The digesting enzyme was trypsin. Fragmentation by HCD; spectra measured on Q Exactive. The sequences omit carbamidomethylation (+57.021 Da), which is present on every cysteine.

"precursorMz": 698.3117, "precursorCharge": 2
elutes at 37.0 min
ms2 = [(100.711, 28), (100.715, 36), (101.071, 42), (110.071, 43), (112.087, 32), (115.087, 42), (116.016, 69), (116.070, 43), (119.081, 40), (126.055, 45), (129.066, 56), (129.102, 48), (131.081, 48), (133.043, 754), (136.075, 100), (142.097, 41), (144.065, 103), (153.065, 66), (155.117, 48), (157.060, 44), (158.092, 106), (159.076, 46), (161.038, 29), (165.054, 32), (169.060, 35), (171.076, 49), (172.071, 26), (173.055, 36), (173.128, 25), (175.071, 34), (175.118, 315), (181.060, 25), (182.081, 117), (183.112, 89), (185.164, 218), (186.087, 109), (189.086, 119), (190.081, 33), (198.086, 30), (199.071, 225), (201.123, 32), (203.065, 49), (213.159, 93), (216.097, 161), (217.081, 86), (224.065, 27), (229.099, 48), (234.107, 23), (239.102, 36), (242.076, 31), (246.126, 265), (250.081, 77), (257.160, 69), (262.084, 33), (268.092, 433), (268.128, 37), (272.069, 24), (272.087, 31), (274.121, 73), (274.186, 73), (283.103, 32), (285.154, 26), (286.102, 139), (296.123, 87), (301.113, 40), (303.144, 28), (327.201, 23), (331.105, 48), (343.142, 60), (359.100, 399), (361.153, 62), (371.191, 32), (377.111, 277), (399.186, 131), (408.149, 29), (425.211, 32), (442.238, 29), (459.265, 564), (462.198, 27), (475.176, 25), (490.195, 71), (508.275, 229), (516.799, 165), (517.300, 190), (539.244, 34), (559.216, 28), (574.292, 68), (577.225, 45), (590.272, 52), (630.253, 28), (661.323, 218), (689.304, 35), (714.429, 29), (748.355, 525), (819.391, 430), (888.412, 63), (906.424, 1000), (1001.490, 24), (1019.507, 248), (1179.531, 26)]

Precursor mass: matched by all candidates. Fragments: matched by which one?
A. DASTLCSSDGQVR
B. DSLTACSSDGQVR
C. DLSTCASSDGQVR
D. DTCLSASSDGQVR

Answer: D

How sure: confident, 99%
Peaks accounted for: y9 at 906.424, Imm-C(cam) at 133.043, y4 at 459.265, y7 at 748.355, y8 at 819.391, b3-H2O at 359.100, y1 at 175.118, b3 at 377.111, int. CL-CO at 246.126, y10 at 1019.507, b2-H2O at 199.071, y6 at 661.323, a2 at 189.086, int. GQ at 186.087, y1-NH3 at 158.092, int. LS-H2O at 183.112, b2 at 217.081, y2 at 274.186, int. CL at 274.121, b4 at 490.195, y2-NH3 at 257.160, y5 at 574.292, y9-H2O at 888.412, int. CLS at 361.153, int. CLS-H2O at 343.142, y11^2 at 590.272, int. SD at 203.065, int. SA-CO at 131.081, int. SA at 159.076, b5 at 577.225, int. SS-H2O at 157.060, Imm-Q at 101.071, int. DGQ at 301.113, int. DG at 173.055, prec-H2O^2 at 689.304, int. SS at 175.071, int. TC at 262.084, int. LS at 201.123, Imm-R-NH3 at 112.087, y4-NH3 at 442.238, b6-H2O at 630.253, b5-H2O at 559.216, a4 at 462.198, int. GQV at 285.154, y11 at 1179.531, int. LS-CO at 173.128, y10-H2O at 1001.490